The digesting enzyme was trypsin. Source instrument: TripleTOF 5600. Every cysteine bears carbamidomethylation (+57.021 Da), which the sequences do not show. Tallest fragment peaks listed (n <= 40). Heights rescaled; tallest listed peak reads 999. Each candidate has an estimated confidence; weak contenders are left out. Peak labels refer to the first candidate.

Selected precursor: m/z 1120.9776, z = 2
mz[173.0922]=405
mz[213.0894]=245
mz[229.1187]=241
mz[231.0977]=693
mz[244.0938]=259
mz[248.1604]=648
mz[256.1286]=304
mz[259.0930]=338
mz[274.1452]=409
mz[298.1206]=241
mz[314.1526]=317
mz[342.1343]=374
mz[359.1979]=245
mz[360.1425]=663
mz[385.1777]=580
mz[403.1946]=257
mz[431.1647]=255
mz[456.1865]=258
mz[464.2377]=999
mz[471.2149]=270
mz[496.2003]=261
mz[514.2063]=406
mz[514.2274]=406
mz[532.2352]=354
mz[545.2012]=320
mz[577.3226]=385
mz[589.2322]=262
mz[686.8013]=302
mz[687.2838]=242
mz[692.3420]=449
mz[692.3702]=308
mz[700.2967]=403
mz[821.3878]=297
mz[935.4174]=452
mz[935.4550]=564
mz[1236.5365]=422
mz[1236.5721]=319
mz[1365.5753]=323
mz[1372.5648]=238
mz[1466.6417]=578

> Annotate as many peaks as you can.
173.0922: b_2 | 229.1187: DL internal | 231.0977: TE internal | 244.0938: NE internal | 248.1604: y_2 | 256.1286: b_3-H2O | 259.0930: EE internal | 274.1452: b_3 | 359.1979: y_3-H2O | 360.1425: TEE internal | 385.1777: b_4-H2O | 464.2377: y_4 | 514.2063: b_5-H2O | 532.2352: b_5 | 545.2012: EDWN internal | 577.3226: y_5 | 692.3420: y_6 | 700.2967: b_6-H2O | 821.3878: y_7 | 935.4174: y_8 | 1236.5365: y_10 | 1365.5753: y_11 | 1466.6417: y_12

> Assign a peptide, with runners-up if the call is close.
TATEEWGTEDWNEDLSETK (confidence 0.99)

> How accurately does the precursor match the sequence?
A theoretical m/z of 1120.9769 puts the error at +0.6 ppm.